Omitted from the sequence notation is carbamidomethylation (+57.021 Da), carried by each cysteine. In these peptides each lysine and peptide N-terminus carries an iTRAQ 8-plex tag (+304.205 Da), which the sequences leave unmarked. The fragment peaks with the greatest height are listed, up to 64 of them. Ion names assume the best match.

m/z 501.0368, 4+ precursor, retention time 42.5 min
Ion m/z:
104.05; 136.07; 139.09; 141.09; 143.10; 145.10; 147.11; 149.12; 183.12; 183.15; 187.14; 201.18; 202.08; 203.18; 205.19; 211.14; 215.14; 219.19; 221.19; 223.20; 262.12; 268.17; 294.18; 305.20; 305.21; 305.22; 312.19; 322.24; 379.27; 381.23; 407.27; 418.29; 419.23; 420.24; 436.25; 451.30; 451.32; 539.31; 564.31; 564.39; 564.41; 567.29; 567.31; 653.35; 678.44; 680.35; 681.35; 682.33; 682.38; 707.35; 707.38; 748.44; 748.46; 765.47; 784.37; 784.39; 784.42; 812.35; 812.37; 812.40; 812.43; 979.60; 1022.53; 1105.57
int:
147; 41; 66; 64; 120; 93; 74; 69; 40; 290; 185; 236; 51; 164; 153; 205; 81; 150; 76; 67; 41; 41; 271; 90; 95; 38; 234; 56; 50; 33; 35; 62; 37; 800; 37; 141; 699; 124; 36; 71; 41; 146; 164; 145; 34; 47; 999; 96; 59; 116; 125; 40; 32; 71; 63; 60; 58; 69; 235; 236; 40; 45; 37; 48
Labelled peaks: 681.35 b(3), 420.24 b(1), 451.32 y(1), 183.15 int PL-28, 294.18 int PLT-18, 812.40 b(4), 312.19 int PLT, 211.14 int PL, 187.14 int LT-28, 567.31 b(2), 104.05 Imm-M, 653.35 a(3), 539.31 a(2), 215.14 int LT, 765.47 y(4), 784.39 a(4), 202.08 int SN, 1105.57 b(7)-18, 979.60 y(6), 262.12 int FN, 564.41 y(2), 1022.53 b(6), 678.44 y(3), 748.46 y(4)-17
Peptide candidates:
1) DFNMPLTISNLK (near certain)
Modifications: only the fixed ones
Formula: C76[13C]14H149N21[15N]2O25S
Calculated mass: 2000.1226 Da
Precursor error: -2.3 ppm
Bond coverage: 9 of 11
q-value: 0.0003
Taxon: Felis catus
Neutral mass: 2000.118 Da
Order not fixed by the main ion series: P5-L6, T7-I8

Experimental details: Species: Felis catus. Sample conditions: time: 7 days post-infection. Digested with trypsin. What were the spectra measured on? TripleTOF 5600.